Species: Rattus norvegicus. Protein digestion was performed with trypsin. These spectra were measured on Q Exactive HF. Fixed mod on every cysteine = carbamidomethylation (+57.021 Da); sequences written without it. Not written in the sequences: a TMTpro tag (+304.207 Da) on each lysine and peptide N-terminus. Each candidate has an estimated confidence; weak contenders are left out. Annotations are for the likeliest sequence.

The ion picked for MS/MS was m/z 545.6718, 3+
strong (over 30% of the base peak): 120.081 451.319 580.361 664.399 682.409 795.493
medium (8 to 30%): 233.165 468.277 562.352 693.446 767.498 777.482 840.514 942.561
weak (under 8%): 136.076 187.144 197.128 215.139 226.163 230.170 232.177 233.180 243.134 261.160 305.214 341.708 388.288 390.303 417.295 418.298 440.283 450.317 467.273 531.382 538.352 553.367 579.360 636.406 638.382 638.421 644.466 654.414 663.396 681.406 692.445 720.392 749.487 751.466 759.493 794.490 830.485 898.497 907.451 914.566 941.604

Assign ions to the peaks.
Imm-F 120.081
Imm-Y 136.076
int IT-28 187.144
int IT-18 197.128
int IT 215.139
y1(2+) 226.163
int LF-28 233.165
int IE 243.134
int LF 261.160
tag ion 305.214
a1 440.283
y1 451.319
b1 468.277
a2 553.367
y2-18 562.352
y2 580.361
a3 654.414
b3-18 664.399
b3 682.409
y3 693.446
a4 767.498
b4-18 777.482
b4 795.493
y4 840.514
a5 914.566
b5 942.561

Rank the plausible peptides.
#1 YITLFIEK (almost certain)

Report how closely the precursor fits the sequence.
Calculation gives m/z 545.6720, hence an error of -0.3 ppm.

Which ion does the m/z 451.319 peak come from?
The identity of the m/z 451.319 peak is y1: the last residue (K), charge 1+.

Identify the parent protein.
STAM-binding protein (Stambp, Q8R424), residues 66 to 73.